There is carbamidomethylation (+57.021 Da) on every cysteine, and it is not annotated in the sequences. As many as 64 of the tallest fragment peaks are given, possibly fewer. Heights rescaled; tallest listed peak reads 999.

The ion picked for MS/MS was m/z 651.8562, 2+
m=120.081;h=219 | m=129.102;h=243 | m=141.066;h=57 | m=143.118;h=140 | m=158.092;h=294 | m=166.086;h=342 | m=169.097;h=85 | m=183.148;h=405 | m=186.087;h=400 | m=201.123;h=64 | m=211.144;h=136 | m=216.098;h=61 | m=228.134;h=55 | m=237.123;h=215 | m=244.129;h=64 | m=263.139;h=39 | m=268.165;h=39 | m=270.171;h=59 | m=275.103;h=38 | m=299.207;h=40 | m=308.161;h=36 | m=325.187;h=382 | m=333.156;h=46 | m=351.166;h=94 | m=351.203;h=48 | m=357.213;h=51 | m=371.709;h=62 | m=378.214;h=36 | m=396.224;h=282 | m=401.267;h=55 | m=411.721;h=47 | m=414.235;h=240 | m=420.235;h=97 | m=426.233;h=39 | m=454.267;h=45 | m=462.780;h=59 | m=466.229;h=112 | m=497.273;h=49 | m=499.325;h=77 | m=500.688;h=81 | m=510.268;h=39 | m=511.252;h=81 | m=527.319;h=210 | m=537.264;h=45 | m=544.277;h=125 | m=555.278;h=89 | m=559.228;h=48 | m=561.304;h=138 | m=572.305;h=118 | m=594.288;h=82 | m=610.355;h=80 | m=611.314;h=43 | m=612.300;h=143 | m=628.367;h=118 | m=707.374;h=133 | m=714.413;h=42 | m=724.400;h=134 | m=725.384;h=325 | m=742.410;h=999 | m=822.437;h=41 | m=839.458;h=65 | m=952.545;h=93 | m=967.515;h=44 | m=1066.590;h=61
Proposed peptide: GLKDITNPINAF [99%]
Formula: C59H95N15O18; Calculated mass: 1301.6980 Da; Explained intensity: 76%; Bonds covered: 9 of 11; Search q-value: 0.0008; Precursor neutral mass: 1301.698 Da; Residues the ladder does not order: G1-K3
Peak assignments:
  120.081 imm. F
  143.118 a2
  158.092 int. NA-CO
  166.086 y1
  183.148 int. PI-CO
  186.087 int. NA
  211.144 int. PI
  216.098 int. TN
  228.134 int. IN
  237.123 y2
  244.129 int. KD
  299.207 b3
  325.187 int. NPI
  333.156 y3-H2O
  351.166 y3
  357.213 int. LKD
  371.709 b7++
  396.224 b4-H2O
  411.721 b8-NH3++
  414.235 b4
  420.235 b8++
  426.233 int. ITNP
  499.325 a5
  527.319 b5
  544.277 y5-NH3
  561.304 y5
  610.355 b6-H2O
  628.367 b6
  714.413 a7
  724.400 b7-H2O
  725.384 b7-NH3
  742.410 b7
  822.437 b8-NH3
  839.458 b8
  952.545 b9
  1066.590 b10

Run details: Sample from Caenorhabditis elegans. Experimental condition: strain: syp-4::ha(ie29); gfp::cosa-1(meIs8); genotype: HA-tagged SYP-4, GFP-tagged COSA-1; material: meiotic nuclei from germline; time: young adult (48 hours after L1); medium: peptone-enriched nematode growth medium with E. coli OP50; treatment: bait: anti-HA antibody (SYP-4::HA); extract: anti-HA immunoprecipitation, in-gel digestion. Protease for the digest: chymotrypsin.